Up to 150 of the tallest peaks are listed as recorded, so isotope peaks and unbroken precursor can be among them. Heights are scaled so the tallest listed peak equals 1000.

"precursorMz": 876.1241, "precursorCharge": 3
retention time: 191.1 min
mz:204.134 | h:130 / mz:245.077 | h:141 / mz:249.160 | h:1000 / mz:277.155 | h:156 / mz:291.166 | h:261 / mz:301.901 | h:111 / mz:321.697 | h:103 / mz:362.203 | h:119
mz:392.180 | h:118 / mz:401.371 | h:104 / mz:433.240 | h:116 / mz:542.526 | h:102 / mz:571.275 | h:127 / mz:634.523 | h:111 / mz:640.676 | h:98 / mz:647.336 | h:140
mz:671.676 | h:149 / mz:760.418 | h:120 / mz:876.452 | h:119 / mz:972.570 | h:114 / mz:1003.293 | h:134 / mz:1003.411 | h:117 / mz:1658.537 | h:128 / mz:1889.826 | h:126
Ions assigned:
204.13,y2+
245.08,internal DE
249.16,a2+
277.16,b2+
291.17,y3+
362.20,y4+
392.18,b3+
433.24,y5+
647.34,y7+
760.42,y8+
972.57,y10+
First choice: YIDEVNLLDDHLVDVLLDVAASGK
ID confidence: 90%
PTMs: none
Elemental formula: C117H188N28O40
Cleavages seen: 9 of 23
Species: Chlorobaculum tepidum
Termini: one end was not made by the enzyme
Residues the ladder does not order: Y1-I2, E4-D14, V15-L16, D18-V19, G23-K24

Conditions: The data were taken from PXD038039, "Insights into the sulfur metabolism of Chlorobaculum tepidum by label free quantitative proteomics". The sample comes from Chlorobaculum tepidum TLS. Sample conditions: material: whole cell lysate; time: 40 hours post incubation. The digestion used trypsin. Fragmentation method: HCD.